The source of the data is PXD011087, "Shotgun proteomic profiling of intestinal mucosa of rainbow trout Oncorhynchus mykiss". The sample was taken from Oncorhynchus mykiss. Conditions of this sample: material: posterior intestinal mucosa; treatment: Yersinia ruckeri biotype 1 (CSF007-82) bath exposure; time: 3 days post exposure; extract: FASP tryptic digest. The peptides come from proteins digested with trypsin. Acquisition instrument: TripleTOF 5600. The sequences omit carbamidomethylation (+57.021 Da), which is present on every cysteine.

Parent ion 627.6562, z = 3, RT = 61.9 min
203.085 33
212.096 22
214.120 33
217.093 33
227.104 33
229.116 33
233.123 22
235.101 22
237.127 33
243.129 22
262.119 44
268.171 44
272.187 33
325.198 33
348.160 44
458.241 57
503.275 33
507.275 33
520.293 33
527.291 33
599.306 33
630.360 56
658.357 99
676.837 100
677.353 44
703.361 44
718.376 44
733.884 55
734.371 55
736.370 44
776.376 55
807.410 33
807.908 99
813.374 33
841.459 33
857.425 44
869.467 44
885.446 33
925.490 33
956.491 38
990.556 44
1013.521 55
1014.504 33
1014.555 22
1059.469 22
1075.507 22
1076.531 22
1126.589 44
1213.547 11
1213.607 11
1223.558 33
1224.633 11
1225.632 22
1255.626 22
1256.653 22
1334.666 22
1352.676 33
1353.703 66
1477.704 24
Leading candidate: APVFNPELGAHEVELMK
Probability correct: 90%
Modifications: none
Chemical formula: C85H133N21O25S
Theoretical neutral mass: 1879.9502 Da
Precursor error: -1.8 ppm
Share of listed intensity explained: 23%
Bonds covered: 7 of 16
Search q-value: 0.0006
Order not shown by the fragments: A1-V3, F4-N5, H11-K17
Peak labels:
203.085 33 unknown
212.096 22 unknown
214.120 33 unknown
217.093 33 unknown
227.104 33 unknown
229.116 33 unknown
233.123 22 unknown
235.101 22 unknown
237.127 33 unknown
243.129 22 unknown
262.119 44 unknown
268.171 44 b3
272.187 33 unknown
325.198 33 unknown
348.160 44 unknown
458.241 57 internal PVFN
503.275 33 unknown
507.275 33 unknown
520.293 33 unknown
527.291 33 unknown
599.306 33 unknown
630.360 56 unknown
658.357 99 unknown
676.837 100 y12++
677.353 44 unknown
703.361 44 unknown
718.376 44 unknown
733.884 55 unknown
734.371 55 unknown
736.370 44 unknown
776.376 55 unknown
807.410 33 y14++
807.908 99 unknown
813.374 33 unknown
841.459 33 unknown
857.425 44 unknown
869.467 44 unknown
885.446 33 y7
925.490 33 b9
956.491 38 y8
990.556 44 unknown
1013.521 55 y9
1014.504 33 unknown
1014.555 22 unknown
1059.469 22 unknown
1075.507 22 unknown
1076.531 22 unknown
1126.589 44 y10
1213.547 11 unknown
1213.607 11 unknown
1223.558 33 unknown
1224.633 11 unknown
1225.632 22 unknown
1255.626 22 y11
1256.653 22 unknown
1334.666 22 y12-H2O
1352.676 33 y12
1353.703 66 unknown
1477.704 24 unknown